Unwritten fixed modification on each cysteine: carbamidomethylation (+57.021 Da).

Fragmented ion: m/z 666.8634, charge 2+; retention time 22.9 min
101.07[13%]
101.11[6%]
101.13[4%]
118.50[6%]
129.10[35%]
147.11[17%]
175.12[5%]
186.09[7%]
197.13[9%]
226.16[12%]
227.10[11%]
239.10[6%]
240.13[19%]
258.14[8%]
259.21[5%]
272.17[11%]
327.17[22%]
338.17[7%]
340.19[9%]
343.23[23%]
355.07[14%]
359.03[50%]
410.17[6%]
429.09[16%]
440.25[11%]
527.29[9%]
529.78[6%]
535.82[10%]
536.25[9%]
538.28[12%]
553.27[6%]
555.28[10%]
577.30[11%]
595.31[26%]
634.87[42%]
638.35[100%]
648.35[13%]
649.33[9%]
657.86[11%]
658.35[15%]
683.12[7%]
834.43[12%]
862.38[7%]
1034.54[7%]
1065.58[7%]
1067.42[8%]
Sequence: KEQLSM(+15.99)EKPVK [firm, 99%]
Elemental formula: C57H101N15O19S | Calculated mass: 1331.7119 Da | Precursor mass error: +0.3 ppm | Backbone bonds with an ion: 5 of 10 | Neutral mass: 1331.712 Da | Order taken from the database: K1-E2, Q3-L4, S5-E7, P9-V10
Fragment matches:
101.07: imm(Q)
101.11: a1
129.10: y1-H2O
147.11: y1
240.13: b2-H2O
258.14: b2
343.23: y3
529.78: y9-NH3 2+
538.28: y9 2+
634.87: precursor-CH4SO 2+
657.86: precursor-H2O 2+
658.35: precursor-NH3 2+
834.43: y7
862.38: b7

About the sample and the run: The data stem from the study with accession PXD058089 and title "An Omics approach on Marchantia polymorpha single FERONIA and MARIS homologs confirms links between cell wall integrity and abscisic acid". The sample is from Marchantia polymorpha. Experimental condition: run type: fraction series; material: thallus with rhizoids; pooled conditions: Tak-1, Tak-2, Mpfer-1, Mpmri-1; extract: strong cation exchange fractionation; fraction: SCX fraction 8. Protease: trypsin. Instrument: Q Exactive Plus; fragmentation: HCD.